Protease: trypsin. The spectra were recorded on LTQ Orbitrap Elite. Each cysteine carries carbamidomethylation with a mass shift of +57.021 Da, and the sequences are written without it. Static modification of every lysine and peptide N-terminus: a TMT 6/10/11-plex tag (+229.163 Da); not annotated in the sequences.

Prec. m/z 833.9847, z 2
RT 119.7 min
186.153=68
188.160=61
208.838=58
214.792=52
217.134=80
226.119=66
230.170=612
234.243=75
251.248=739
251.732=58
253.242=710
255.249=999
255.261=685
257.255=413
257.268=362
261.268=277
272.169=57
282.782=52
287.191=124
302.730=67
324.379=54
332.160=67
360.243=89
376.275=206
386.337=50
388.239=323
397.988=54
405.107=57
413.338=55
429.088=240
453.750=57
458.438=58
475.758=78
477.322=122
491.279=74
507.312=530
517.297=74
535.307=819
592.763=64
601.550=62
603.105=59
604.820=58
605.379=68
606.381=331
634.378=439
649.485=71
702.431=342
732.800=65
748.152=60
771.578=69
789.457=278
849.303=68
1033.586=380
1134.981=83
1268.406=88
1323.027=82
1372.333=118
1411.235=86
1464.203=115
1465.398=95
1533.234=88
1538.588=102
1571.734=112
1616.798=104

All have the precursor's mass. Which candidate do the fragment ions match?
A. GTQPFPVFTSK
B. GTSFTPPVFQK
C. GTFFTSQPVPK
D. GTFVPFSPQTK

Option D.

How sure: 99%
Marked peaks: 535.307 b3; 230.170 tag ion; 507.312 a3; 634.378 b4; 1033.586 y7; 702.431 y4; 606.381 a4; 388.239 b2; 789.457 y5; 376.275 y1; 287.191 b1; 477.322 y2; 360.243 a2; 517.297 y7(2+); 605.379 y3; 332.160 int. PFS